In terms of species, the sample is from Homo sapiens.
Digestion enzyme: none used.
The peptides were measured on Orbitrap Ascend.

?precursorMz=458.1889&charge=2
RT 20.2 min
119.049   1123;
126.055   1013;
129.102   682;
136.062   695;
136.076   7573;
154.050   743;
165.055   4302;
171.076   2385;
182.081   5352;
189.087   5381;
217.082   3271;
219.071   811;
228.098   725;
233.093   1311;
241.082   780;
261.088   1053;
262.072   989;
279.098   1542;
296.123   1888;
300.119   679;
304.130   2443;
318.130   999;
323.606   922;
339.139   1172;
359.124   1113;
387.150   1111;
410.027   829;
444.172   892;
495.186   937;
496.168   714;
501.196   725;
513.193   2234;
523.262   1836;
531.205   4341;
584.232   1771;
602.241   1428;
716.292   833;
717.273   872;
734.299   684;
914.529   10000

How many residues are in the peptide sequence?
The peptide is 9 residues long.

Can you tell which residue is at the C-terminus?
It is tyrosine (Y).

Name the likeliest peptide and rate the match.
SETSGSANY - confident, 99%

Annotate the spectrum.
136.08 = immonium Y, 182.08 = y_1, 189.09 = a_2, 217.08 = b_2, 279.10 = y_2-NH3, 296.12 = y_2, 300.12 = b_3-H2O, 318.13 = b_3, 387.15 = b_4-H2O, 444.17 = b_5-H2O, 531.21 = b_6-H2O, 602.24 = b_7-H2O, 716.29 = b_8-H2O, 717.27 = b_8-NH3, 734.30 = b_8

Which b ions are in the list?
b2, b3 and b8.